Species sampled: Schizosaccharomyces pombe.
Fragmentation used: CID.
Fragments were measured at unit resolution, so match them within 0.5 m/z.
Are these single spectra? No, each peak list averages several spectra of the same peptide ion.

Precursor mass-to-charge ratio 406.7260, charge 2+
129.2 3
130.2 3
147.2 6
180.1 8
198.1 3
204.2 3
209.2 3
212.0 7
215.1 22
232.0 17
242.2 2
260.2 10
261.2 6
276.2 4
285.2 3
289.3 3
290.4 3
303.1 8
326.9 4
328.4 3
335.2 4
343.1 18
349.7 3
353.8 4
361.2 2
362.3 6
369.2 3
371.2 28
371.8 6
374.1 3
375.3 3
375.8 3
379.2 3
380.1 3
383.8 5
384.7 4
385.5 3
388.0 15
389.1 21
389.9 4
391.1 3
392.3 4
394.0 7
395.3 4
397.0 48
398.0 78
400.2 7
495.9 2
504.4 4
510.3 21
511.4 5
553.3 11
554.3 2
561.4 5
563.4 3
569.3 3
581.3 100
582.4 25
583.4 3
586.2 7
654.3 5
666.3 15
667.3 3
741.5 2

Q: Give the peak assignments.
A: 147.2 (y1), 232.0 (b2), 242.2 (y2-18), 260.2 (y2), 303.1 (b3), 371.2 (y6^2), 379.2 (y3-18), 398.0 (precursor-18^2), 510.3 (y4), 511.4 (y4 13C), 553.3 (b5), 554.3 (b5 13C), 581.3 (y5), 582.4 (y5 13C), 666.3 (b6), 667.3 (b6 13C)

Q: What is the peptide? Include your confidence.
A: AC[Carbamidomethyl]ALHIK
Posterior probability: 99%
Other candidates: none

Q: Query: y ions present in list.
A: y1, y2, y4, y5 and y6.

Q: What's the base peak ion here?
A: m/z 581.3 is labelled y5, which refers to the last 5 residues (ALHIK), charge 1+.

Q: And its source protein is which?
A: Probable succinate dehydrogenase [ubiquinone] flavoprotein subunit, mitochondrial (sdh1, Q9UTJ7), residues 460 to 466.

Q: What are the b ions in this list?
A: b2, b3, b5 and b6.